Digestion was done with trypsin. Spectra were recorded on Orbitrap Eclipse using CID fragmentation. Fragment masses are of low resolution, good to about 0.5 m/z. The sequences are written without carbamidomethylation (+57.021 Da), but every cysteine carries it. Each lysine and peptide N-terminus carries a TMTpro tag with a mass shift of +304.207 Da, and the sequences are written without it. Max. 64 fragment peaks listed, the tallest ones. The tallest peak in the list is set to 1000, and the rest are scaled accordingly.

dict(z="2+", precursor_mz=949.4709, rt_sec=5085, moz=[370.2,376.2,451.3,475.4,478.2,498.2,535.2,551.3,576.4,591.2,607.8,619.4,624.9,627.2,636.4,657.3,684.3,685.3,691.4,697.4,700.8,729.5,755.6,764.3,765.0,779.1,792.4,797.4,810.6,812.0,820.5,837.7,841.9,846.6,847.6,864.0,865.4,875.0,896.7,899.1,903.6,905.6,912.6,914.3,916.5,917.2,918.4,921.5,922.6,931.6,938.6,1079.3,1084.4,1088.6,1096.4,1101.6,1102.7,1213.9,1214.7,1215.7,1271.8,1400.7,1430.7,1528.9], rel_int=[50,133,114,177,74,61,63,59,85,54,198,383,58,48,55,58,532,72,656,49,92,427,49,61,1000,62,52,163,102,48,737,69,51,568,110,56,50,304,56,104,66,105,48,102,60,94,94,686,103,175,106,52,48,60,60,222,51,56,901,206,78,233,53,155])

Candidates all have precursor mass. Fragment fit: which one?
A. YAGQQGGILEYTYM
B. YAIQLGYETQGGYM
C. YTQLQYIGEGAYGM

C = YTQLQYIGEGAYGM.

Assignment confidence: almost certain
Marked peaks: 370.2 -> y3, 498.2 -> y5, 551.3 -> b2-H2O, 627.2 -> y6, 684.3 -> y7, 685.3 -> y7 isotope, 697.4 -> b3, 792.4 -> b4-H2O, 797.4 -> y8, 810.6 -> b4, 921.5 -> b5-NH3, 922.6 -> b5-NH3 isotope, 938.6 -> b5, 1088.6 -> y10, 1101.6 -> b6, 1102.7 -> b6 isotope, 1214.7 -> b7, 1215.7 -> b7 isotope, 1271.8 -> b8, 1400.7 -> b9, 1430.7 -> y13, 1528.9 -> b11